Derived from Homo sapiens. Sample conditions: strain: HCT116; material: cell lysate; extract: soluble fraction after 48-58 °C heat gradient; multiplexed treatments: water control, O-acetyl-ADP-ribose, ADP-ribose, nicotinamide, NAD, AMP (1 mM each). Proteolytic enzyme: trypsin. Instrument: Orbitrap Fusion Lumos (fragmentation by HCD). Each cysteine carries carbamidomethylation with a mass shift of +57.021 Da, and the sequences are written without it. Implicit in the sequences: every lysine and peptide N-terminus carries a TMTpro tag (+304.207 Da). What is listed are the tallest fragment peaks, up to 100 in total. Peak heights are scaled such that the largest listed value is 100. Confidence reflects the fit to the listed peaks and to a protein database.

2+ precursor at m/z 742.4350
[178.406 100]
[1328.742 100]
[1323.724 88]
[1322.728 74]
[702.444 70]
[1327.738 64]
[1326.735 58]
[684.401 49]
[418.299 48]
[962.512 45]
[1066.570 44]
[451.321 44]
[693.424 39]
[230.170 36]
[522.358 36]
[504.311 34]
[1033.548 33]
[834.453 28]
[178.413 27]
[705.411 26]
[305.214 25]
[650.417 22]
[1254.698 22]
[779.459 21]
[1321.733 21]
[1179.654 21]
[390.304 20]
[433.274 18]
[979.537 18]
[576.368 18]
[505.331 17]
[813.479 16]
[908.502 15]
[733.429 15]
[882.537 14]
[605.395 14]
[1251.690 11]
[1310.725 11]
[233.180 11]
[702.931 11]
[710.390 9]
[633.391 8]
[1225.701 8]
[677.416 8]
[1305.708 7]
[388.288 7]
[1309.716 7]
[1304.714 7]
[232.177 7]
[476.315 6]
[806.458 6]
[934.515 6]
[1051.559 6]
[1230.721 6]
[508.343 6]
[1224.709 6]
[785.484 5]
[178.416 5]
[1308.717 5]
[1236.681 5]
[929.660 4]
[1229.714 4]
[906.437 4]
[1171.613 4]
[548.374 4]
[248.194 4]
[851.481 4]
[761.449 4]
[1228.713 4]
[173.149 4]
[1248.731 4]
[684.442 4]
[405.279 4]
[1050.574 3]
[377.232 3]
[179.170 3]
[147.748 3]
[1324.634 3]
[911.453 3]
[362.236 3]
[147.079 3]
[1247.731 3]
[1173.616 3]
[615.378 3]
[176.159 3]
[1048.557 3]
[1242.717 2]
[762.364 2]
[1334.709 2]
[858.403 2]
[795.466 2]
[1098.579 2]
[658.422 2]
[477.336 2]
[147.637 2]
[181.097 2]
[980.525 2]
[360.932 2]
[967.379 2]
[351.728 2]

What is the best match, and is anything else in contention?
LSAEEQAK - near certain, 99%

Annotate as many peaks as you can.
b1 (418.299), b6 (962.512), y7 (1066.570), y1 (451.321), y2 (522.358), b7 (1033.548), b5 (834.453), b4 (705.411), tag ion (305.214), y3 (650.417), y4 (779.459), a1 (390.304), y6 (979.537), b3 (576.368), b2 (505.331), y5 (908.502), prec-H2O^2+ (733.429), y3-NH3 (633.391), a4 (677.416), a5 (806.458), a6 (934.515), a3 (548.374), y4-H2O (761.449), y7-H2O (1048.557), a2 (477.336)

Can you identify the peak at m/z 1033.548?
You are looking at b7 at m/z 1033.548, which corresponds to the first 7 residues (LSAEEQA), charge 1+.